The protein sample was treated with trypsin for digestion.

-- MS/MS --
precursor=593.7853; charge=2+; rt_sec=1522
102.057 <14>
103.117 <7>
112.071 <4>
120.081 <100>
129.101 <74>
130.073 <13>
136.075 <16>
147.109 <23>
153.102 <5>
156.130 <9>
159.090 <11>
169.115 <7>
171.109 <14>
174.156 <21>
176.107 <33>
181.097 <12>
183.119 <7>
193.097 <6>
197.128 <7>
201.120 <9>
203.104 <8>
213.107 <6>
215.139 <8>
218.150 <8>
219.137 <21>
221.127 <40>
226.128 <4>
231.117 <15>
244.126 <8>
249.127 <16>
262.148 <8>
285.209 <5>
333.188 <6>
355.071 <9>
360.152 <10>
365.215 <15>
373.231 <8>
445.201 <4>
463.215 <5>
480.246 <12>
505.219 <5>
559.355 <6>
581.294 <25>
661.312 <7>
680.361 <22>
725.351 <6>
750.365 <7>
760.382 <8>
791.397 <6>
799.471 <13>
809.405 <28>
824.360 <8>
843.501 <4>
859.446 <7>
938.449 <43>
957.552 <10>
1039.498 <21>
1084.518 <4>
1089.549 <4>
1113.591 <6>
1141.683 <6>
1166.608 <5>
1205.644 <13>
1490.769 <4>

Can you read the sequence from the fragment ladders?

Neutral mass 1185.556 Da (precursor m/z 593.7853, 2+).

y ions: C-terminus first, starting mass water plus a proton (19.018):
y2 218.150: +199.132 = a gap that may be A + K (this step gives no order)
y3 365.215: +147.065 = F
y4 480.246: +115.031 = D
y5 581.294: +101.048 = T
y6 680.361: +99.067 = V
y7 809.405: +129.044 = E
y8 938.449: +129.044 = E
y9 1039.498: +101.049 = T
Beyond the last y ion, up to the whole peptide (MH+): 147.07 = F

Sequence with mass gaps: FTEEVTDF[199.132].

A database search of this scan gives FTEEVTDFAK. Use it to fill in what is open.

AK weighs 199.132, for the gap of 199.132.
The whole peptide comes to 1185.555 Da, against 1185.556 measured.

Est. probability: 99%
Peak assignments: {"Imm-F": 120.081, "y2-NH3": 201.120, "y2": 218.150, "a2": 221.127, "b2-H2O": 231.117, "b2": 249.127, "b3-H2O": 360.152, "y3": 365.215, "y4-NH3": 463.215, "y4": 480.246, "y5": 581.294, "y6": 680.361, "y7-H2O": 791.397, "y7": 809.405, "y8": 938.449, "y9": 1039.498}